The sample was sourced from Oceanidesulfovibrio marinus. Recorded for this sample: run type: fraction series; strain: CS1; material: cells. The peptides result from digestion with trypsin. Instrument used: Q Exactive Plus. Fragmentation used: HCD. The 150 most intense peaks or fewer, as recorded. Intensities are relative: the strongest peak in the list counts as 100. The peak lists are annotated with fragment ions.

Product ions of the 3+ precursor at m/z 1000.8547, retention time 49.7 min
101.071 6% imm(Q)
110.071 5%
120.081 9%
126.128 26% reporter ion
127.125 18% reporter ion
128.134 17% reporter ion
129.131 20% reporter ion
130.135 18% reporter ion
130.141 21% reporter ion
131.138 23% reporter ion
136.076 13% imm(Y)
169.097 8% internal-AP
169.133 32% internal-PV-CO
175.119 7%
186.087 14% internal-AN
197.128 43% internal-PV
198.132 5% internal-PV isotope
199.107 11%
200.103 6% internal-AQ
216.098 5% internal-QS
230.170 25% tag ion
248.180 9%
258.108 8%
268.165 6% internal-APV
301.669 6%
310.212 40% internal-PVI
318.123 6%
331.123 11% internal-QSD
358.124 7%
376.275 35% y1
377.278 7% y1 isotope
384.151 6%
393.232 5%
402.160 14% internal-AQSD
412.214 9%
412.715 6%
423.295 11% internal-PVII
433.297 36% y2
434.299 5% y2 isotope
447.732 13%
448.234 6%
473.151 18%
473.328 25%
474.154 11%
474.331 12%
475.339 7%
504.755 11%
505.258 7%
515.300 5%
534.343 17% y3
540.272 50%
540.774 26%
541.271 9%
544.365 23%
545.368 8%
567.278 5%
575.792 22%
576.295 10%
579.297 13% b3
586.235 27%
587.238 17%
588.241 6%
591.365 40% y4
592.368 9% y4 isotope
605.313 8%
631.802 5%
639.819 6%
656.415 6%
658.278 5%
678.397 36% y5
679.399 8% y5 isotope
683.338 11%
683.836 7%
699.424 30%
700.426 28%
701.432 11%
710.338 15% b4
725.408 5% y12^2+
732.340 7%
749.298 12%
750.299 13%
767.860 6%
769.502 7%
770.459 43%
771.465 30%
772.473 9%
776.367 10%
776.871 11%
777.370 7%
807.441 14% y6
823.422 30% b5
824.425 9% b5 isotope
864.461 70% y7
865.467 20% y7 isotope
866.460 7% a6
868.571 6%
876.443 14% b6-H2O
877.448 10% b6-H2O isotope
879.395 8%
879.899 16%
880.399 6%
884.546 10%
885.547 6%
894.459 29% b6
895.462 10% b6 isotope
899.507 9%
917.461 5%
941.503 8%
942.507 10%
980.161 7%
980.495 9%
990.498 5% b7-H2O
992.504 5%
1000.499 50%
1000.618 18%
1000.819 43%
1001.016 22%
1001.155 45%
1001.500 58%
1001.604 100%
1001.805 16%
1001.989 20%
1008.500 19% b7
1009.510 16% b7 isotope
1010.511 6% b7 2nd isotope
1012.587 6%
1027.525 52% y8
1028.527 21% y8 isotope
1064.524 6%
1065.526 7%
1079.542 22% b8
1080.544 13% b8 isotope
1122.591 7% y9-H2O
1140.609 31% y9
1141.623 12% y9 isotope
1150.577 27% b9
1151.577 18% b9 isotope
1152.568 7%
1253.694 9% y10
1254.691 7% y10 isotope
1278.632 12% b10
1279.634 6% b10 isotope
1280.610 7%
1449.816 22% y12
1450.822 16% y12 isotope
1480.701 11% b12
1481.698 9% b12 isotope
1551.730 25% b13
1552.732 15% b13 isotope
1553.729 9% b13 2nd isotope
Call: [TMT6plex]-AYDMIANAAQSDAPVIIYGESGTGK[TMT6plex] (0.99)
PTMs: a TMT 6/10/11-plex tag on the N-terminus and a TMT 6/10/11-plex tag on K25
Elemental formula: C126[13C]8H212N30[15N]2O43S
Calculated monoisotopic mass: 2999.5316 Da
Precursor error: +3.6 ppm
Intensity explained: 50%
Backbone bonds with an ion: 20 of 24
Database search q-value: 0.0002
Protein match: PAS domain S-box protein (DQK91_16350, A0A6P1ZER2)
Measured neutral mass: 2999.542 Da
Order not fixed by the main ion series: A1-D3, S11-D12, P14-V15